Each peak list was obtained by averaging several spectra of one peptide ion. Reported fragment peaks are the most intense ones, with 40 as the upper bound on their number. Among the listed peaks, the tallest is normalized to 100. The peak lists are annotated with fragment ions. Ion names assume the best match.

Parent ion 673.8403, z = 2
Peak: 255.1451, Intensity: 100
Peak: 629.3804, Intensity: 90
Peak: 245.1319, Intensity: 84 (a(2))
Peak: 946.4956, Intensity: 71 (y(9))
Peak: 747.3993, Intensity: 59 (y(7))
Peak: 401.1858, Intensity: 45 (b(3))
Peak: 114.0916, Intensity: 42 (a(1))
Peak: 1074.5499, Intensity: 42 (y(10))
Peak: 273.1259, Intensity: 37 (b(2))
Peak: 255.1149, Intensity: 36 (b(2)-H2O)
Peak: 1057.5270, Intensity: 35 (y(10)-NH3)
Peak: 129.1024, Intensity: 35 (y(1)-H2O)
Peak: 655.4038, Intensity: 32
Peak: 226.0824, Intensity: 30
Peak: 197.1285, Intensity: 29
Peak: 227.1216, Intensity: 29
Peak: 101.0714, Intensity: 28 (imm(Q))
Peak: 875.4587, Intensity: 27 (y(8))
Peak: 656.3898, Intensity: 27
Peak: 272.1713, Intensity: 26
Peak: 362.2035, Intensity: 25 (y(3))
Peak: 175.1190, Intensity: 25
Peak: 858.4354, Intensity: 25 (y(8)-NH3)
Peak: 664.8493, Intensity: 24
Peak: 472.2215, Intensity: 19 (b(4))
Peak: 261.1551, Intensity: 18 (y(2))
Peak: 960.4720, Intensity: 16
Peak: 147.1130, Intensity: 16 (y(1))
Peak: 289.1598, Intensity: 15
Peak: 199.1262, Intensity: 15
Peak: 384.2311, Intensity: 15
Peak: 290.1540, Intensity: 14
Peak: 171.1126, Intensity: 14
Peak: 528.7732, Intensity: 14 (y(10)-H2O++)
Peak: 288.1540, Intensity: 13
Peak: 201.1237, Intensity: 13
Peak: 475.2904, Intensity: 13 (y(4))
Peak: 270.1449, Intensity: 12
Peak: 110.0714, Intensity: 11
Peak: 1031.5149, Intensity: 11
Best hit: (ac)-VMQAQGSQLTNK
Confidence: 0.99
PTMs: acetylation on the N-terminus
Molecular formula: C55H95N17O20S
Monoisotopic mass: 1345.6660 Da
From protein: Serine hydroxymethyltransferase (glyA, P0A825)
Location: 43-54
Order taken from the database: V1-M2, G6-Q8

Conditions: Sample species: Escherichia coli. The fragmentation method was HCD.